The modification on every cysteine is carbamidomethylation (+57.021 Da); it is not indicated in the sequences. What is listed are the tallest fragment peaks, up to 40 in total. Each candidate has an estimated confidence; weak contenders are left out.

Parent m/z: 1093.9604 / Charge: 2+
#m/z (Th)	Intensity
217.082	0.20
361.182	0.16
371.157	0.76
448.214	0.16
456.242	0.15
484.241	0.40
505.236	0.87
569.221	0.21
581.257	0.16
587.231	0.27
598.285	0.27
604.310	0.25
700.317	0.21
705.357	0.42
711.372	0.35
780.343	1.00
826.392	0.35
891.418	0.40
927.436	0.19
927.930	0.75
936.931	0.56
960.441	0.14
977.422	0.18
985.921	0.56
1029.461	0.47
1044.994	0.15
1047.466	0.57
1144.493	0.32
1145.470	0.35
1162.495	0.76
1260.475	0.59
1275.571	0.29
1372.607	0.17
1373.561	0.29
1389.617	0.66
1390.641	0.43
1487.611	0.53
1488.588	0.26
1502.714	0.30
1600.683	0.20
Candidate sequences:
1. SEPSGEINIDSS[Phospho]GETVGSGER - 95%
Modified residues: phosphorylation on S12
Monoisotopic mass: 2185.9012 Da
Precursor error: +2.3 ppm
Share of listed intensity explained: 68%
Bonds covered: 11 of 20
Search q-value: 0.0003
Protein: Condensin-2 complex subunit D3 (NCAPD3, P42695)
Taxon: Homo sapiens
Observed mass: 2185.906 Da
Stretches of unproven order: S1-E2, P3-E6, D10-S12, G13-E14, G19-R21
Labelled peaks: 361.182 = y3 | 448.214 = y4 | 505.236 = y5 | 604.310 = y6 | 705.357 = y7 | 891.418 = y9 | 1260.475 = y12 | 1373.561 = y13 | 1487.611 = y14 | 1600.683 = y15 | 985.921 = y19^2 | 217.082 = b2 | 587.231 = b6 | 700.317 = b7 | 927.436 = b9 | 960.441 = y10-H3PO4 | 1047.466 = y11-H3PO4 | 1162.495 = y12-H3PO4 | 1275.571 = y13-H3PO4 | 1389.617 = y14-H3PO4 | 1502.714 = y15-H3PO4 | 936.931 = y19-H3PO4^2 | 569.221 = b6-H2O | 371.157 = int EPSG | 456.242 = int INID | 484.241 = int PSGEI | 598.285 = int PSGEIN

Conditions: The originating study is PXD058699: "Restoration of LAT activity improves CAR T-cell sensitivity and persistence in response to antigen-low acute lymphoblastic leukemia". Sample organism: Homo sapiens. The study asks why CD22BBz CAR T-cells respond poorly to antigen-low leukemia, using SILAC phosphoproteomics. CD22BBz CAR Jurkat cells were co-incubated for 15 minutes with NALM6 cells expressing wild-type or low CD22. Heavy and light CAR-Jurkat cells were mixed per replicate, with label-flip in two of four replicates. Sample details: strain: Jurkat (CD22BBz CAR clone) co-incubated with NALM6; material: cells; time: 15 min co-incubation; extract: phosphopeptides (TiO2 and Fe-NTA enrichment); fraction: high pH fraction 5. Peptides were generated by digestion with trypsin. The instrument in this experiment was Q Exactive HF-X; ions were fragmented by HCD.